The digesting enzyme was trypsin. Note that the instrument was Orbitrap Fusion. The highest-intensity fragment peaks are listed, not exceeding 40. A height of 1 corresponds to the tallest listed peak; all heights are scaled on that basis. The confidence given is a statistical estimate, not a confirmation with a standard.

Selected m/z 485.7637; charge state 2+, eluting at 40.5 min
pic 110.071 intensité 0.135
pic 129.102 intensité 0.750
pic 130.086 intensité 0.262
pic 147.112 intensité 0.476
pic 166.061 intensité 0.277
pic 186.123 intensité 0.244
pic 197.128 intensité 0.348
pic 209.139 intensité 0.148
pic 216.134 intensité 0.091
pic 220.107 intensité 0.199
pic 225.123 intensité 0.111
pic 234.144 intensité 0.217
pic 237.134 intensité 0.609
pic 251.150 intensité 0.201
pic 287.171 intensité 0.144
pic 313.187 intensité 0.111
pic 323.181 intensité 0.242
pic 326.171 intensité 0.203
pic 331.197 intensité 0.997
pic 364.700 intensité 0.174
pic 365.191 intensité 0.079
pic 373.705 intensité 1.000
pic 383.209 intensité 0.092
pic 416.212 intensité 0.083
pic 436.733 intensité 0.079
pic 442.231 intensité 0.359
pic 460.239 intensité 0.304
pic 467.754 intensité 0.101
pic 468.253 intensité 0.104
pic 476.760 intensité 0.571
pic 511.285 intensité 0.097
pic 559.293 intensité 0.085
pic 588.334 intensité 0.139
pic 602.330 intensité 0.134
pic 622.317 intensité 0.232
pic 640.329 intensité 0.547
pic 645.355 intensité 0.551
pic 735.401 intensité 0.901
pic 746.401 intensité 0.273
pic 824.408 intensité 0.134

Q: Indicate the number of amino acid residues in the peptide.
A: Residue count: 9.

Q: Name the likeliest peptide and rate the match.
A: [-17.0265]-QLTGKEPSK [99%]

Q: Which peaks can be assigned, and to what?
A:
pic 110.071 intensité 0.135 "unassigned"
pic 129.102 intensité 0.750 "y1-H2O"
pic 130.086 intensité 0.262 "y1-NH3"
pic 147.112 intensité 0.476 "y1"
pic 166.061 intensité 0.277 "unassigned"
pic 186.123 intensité 0.244 "GK internal"
pic 197.128 intensité 0.348 "a2"
pic 209.139 intensité 0.148 "unassigned"
pic 216.134 intensité 0.091 "y2-H2O"
pic 220.107 intensité 0.199 "unassigned"
pic 225.123 intensité 0.111 "b2"
pic 234.144 intensité 0.217 "y2"
pic 237.134 intensité 0.609 "unassigned"
pic 251.150 intensité 0.201 "unassigned"
pic 287.171 intensité 0.144 "TGK internal"
pic 313.187 intensité 0.111 "y3-H2O"
pic 323.181 intensité 0.242 "y6++"
pic 326.171 intensité 0.203 "b3"
pic 331.197 intensité 0.997 "y3"
pic 364.700 intensité 0.174 "y7-H2O++"
pic 365.191 intensité 0.079 "y7-NH3++"
pic 373.705 intensité 1.000 "y7++"
pic 383.209 intensité 0.092 "unassigned"
pic 416.212 intensité 0.083 "TGKE internal"
pic 436.733 intensité 0.079 "unassigned"
pic 442.231 intensité 0.359 "y4-H2O"
pic 460.239 intensité 0.304 "y4"
pic 467.754 intensité 0.101 "unassigned"
pic 468.253 intensité 0.104 "unassigned"
pic 476.760 intensité 0.571 "precursor-H2O++"
pic 511.285 intensité 0.097 "b5"
pic 559.293 intensité 0.085 "unassigned"
pic 588.334 intensité 0.139 "y5"
pic 602.330 intensité 0.134 "unassigned"
pic 622.317 intensité 0.232 "b6-H2O"
pic 640.329 intensité 0.547 "b6"
pic 645.355 intensité 0.551 "y6"
pic 735.401 intensité 0.901 "unassigned"
pic 746.401 intensité 0.273 "y7"
pic 824.408 intensité 0.134 "b8"

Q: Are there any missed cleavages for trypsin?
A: missed=1; after K5.

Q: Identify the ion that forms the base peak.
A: That peak, m/z 373.705, is y7++: the last 7 residues (TGKEPSK), charge 2+.

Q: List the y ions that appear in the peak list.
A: y1, y2, y3, y4, y5, y6 and y7.

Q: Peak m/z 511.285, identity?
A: m/z: 511.285 | Ion: b5 | Description: the first 5 residues (QLTGK), charge 1+